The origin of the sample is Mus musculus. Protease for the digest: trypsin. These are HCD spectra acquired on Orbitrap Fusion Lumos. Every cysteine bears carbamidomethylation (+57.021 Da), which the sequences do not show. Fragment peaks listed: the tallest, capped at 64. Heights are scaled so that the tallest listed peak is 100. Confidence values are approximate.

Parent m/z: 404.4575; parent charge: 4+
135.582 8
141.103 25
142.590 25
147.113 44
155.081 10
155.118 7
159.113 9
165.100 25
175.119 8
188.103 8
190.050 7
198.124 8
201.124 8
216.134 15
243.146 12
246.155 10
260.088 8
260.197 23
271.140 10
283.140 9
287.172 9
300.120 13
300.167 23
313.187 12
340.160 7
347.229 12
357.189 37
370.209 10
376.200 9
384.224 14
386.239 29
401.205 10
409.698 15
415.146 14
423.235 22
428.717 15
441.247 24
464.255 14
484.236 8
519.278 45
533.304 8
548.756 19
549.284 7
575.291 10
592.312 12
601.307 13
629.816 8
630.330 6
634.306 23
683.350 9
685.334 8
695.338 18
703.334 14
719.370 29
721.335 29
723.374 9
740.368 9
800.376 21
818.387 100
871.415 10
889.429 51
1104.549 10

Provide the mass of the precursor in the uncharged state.
Evaluating 4 × (m/z − 1.00728) gives 1613.801 Da.

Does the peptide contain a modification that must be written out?
Yes, it bears a diglycine remnant of ubiquitin on K2.

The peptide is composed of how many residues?
15 amino acid residues.

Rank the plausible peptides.
NK[+114.0429]GPSKAPSDDGSLK
Certainty: probable, 85%
Close rivals: NKGPSK[+114.0429]APSDDGSLK - unlikely, 10%
Same sequence; the site is what is uncertain.

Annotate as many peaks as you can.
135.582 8 none
141.103 25 none
142.590 25 none
147.113 44 y1
155.081 10 int. GP
155.118 7 none
159.113 9 none
165.100 25 none
175.119 8 none
188.103 8 none
190.050 7 none
198.124 8 int. SK-H2O
201.124 8 int. SL
216.134 15 int. SK
243.146 12 none
246.155 10 none
260.088 8 int. DGS
260.197 23 y2
271.140 10 none
283.140 9 none
287.172 9 int. SKA
300.120 13 int. PSD
300.167 23 int. K[+114.0429]G
313.187 12 int. PSK
340.160 7 b2-NH3
347.229 12 y3
357.189 37 b2
370.209 10 int. GPSK
376.200 9 none
384.224 14 int. PSKA
386.239 29 y4-H2O
401.205 10 y12^3
409.698 15 y8^2
415.146 14 int. PSDD
423.235 22 none
428.717 15 none
441.247 24 none
464.255 14 none
484.236 8 none
519.278 45 y5
533.304 8 none
548.756 19 none
549.284 7 none
575.291 10 none
592.312 12 none
601.307 13 y12^2
629.816 8 y13^2
630.330 6 none
634.306 23 y6
683.350 9 none
685.334 8 none
695.338 18 none
703.334 14 y7-H2O
719.370 29 none
721.335 29 y7
723.374 9 none
740.368 9 none
800.376 21 y8-H2O
818.387 100 y8
871.415 10 y9-H2O
889.429 51 y9
1104.549 10 y11

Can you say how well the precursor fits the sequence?
Theoretical m/z 404.4575; mass error 0.0 ppm.